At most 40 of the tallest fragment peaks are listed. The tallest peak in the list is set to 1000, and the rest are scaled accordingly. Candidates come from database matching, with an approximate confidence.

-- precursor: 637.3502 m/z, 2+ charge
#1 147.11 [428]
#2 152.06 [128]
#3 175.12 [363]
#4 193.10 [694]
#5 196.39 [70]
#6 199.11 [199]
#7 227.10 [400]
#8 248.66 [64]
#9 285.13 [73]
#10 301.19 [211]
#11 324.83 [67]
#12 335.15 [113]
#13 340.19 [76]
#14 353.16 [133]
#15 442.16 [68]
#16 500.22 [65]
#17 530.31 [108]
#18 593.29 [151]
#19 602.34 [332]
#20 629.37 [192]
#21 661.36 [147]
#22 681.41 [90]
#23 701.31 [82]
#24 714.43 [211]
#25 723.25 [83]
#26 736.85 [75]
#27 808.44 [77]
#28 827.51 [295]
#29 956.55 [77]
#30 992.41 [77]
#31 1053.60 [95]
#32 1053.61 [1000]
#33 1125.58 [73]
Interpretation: GYPEIALHFVK
Probability: 99%
Mods: none; Elemental formula: C62H92N14O15; Precursor error: -0.6 ppm; Matched intensity: 56%; Cleavages seen: 6 of 10; Protein: Coatomer subunit alpha (copa-1, Q9N4H7); Location: 637-647; Protein's organism: Caenorhabditis elegans
Assignments:
ion	m/z
y9	1053.61
a2	193.10
y1	147.11
PE internal	227.10
y7	827.51
y6	714.43
PE-CO internal	199.11
y4	530.31
y8	956.55
PEI internal	340.19
HF internal	285.13

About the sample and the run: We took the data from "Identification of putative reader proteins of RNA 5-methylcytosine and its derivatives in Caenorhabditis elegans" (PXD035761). The sample originates from Caenorhabditis elegans. Sample conditions: material: whole worm lysate, RNA bait pulldown; time: gravid adult; medium: NGM plates with E. coli HB101. The proteins were cleaved with trypsin. The mass spectrometer used for acquisition was Q Exactive. These are deconvoluted peaks, so an ion of higher charge, the precursor included, can appear at its 1+ m/z.